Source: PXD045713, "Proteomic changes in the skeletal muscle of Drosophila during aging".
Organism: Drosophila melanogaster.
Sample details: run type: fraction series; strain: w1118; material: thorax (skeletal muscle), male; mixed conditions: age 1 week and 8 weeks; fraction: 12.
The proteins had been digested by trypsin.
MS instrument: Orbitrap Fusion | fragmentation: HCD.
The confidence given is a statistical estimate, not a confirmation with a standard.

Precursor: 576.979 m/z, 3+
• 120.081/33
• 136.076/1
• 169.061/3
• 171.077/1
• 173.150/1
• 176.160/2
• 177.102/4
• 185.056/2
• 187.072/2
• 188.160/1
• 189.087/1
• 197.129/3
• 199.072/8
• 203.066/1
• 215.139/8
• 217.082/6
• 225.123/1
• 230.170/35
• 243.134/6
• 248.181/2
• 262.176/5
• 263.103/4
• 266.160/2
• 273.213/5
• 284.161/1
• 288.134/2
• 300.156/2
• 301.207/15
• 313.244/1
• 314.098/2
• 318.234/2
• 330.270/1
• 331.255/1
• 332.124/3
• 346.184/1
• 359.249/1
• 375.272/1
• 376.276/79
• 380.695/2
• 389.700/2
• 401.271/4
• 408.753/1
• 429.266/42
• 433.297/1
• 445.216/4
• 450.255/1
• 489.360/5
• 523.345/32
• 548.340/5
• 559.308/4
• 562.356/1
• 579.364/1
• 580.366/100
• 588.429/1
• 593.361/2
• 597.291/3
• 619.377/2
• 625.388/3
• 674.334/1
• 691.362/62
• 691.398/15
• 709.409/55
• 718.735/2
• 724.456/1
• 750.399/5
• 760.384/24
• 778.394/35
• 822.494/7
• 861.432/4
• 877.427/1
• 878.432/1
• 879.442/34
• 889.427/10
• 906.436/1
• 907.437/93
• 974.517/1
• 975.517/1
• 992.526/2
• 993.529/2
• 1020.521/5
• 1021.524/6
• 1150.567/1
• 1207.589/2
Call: [+229.1629]-AQFDSEIEGFK[+229.1629] 0.99
Modified residues: a TMT 6/10/11-plex tag on the N-terminus and a TMT 6/10/11-plex tag on K11; Molecular formula: C73[13C]8H123N15[15N]2O24; Calculated mass: 1727.9136 Da; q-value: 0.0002; Taxon: Drosophila melanogaster; Precursor neutral mass: 1727.915 Da
Matched peaks: y3 = 580.366, b6 = 907.437, y1 = 376.276, b4 = 691.362, y4 = 709.409, b2 = 429.266, tag ion = 230.170, b5 = 778.394, a6 = 879.442, F immonium = 120.081, y2 = 523.345, b5-18 = 760.384, y4-18 = 691.398, b1 = 301.207, b6-18 = 889.427, internal SE-18 = 199.072, internal EI-28 = 215.139, y5 = 822.494, internal SE = 217.082, internal EI = 243.134, b7 iso1 = 1021.524, a3 = 548.340, a5 = 750.399, b7 = 1020.521, a1 = 273.213, y2^2+ = 262.176, b3-17 = 559.308, a2 = 401.271, internal FD = 263.103, internal EG-18 = 169.061, a7 iso1 = 993.529, internal DS-18 = 185.056, a7 = 992.526, internal EG = 187.072, internal IEG = 300.156, y1-17 = 359.249, internal SE-28 = 189.087, internal DS = 203.066, y3-18 = 562.356, internal EI-18 = 225.123, b4-17 = 674.334